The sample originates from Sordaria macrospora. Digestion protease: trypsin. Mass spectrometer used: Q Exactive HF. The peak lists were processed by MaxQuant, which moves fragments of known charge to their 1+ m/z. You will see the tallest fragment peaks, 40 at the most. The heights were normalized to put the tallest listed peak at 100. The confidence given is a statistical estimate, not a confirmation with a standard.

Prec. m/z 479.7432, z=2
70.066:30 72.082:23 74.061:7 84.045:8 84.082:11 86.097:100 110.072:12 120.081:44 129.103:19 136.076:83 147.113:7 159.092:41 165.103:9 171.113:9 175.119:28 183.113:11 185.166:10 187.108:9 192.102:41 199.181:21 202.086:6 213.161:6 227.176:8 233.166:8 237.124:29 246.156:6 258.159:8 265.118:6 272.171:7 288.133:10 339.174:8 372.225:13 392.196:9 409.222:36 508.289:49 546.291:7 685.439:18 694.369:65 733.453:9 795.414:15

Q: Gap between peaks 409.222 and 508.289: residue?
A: A gap of 99.067 fits valine (V), residue mass 99.068.

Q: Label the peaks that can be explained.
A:
175.119: y1+ +R
246.156: y2+ +A
409.222: y3+ +Y
508.289: y4+ +V
694.369: y5+ +W
795.414: y6+ +T
265.118: b2+ +YT
392.196: y3-NH3+
339.174: y5-NH3++
237.124: a2+
288.133: internal TW
72.082: immonium V
74.061: immonium T
136.076: immonium Y
159.092: immonium W

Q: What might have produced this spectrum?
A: YTWVYAR - near certain

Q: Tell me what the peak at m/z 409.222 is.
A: m/z: 409.222 | Ion: y3+ | Description: the last 3 residues (YAR), charge 1+

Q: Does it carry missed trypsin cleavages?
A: The peptide contains none.

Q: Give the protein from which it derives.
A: Uncharacterized protein (SMACR_08401, A0A8S8ZA57), residues 825 to 831.